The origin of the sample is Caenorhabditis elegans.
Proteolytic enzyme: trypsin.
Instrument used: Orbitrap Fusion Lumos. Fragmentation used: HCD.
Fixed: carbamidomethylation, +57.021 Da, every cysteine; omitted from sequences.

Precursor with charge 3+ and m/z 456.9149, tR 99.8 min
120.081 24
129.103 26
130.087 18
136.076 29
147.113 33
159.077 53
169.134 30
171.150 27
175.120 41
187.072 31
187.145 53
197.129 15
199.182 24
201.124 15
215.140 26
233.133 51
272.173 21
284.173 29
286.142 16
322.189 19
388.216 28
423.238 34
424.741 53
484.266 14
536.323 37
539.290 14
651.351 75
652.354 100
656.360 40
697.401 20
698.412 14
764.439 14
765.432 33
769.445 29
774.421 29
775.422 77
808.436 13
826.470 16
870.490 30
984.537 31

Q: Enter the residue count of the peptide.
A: 12 amino acid residues.

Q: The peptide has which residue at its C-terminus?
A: It is lysine (K).

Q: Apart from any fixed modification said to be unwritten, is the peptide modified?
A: None.

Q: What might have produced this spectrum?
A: DAVVNTLCLVHK (secure, 99%)

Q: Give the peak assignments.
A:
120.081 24 ?
129.103 26 y1-H2O
130.087 18 y1-NH3
136.076 29 ?
147.113 33 y1
159.077 53 a2
169.134 30 ?
171.150 27 ?
175.120 41 ?
187.072 31 b2
187.145 53 ?
197.129 15 ?
199.182 24 ?
201.124 15 ?
215.140 26 ?
233.133 51 ?
272.173 21 ?
284.173 29 y2
286.142 16 b3
322.189 19 ?
388.216 28 ?
423.238 34 ?
424.741 53 ?
484.266 14 ?
536.323 37 ?
539.290 14 ?
651.351 75 ?
652.354 100 ?
656.360 40 y5
697.401 20 ?
698.412 14 ?
764.439 14 ?
765.432 33 ?
769.445 29 y6
774.421 29 ?
775.422 77 ?
808.436 13 ?
826.470 16 ?
870.490 30 y7
984.537 31 y8
Further peaks fit a co-eluting peptide: M[Oxidation]LDITFR/2 at m/z 456.24, with y1 175.12, y2 322.19, y3 423.24, y4 536.32, y5 651.35, y6 764.44